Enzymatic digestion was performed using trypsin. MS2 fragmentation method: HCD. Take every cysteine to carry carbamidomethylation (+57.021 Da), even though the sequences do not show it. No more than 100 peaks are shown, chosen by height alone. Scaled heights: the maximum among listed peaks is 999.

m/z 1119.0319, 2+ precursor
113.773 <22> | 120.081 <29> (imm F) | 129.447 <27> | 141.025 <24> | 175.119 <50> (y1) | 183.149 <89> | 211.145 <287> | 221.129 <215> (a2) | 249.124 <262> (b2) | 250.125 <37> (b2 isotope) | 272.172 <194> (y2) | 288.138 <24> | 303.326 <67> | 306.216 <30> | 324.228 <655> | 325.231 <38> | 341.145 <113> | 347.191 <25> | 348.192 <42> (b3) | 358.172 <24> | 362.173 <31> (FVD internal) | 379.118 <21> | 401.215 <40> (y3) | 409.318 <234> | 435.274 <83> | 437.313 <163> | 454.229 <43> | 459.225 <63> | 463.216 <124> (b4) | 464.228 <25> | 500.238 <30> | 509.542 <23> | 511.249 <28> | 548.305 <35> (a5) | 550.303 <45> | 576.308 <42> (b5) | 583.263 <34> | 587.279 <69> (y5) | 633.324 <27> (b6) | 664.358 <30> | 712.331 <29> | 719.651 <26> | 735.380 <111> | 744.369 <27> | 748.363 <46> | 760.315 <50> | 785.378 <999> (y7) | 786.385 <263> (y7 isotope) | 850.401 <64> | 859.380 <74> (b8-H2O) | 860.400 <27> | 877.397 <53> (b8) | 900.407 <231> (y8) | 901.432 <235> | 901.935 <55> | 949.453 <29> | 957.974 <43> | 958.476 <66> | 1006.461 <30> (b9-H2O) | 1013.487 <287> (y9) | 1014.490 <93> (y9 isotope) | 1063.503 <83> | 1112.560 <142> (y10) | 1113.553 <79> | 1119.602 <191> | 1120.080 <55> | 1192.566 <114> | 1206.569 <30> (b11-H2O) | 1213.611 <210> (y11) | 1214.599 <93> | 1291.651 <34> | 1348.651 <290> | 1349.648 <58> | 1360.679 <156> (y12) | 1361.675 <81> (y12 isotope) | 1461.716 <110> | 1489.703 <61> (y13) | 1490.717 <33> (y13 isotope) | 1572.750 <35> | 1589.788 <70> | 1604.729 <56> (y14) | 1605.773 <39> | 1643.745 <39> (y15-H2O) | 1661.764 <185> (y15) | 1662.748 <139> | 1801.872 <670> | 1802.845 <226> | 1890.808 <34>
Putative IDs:
#1 TFVDLGDEFTVLDPTGEEPR (confidence 99%)
Modifications: none | Molecular formula: C99H149N23O36 | Error: -1.9 ppm | Backbone bonds with an ion: 16 of 19 | Order not fixed by the main ion series: T1-F2, P14-T15, G16-E17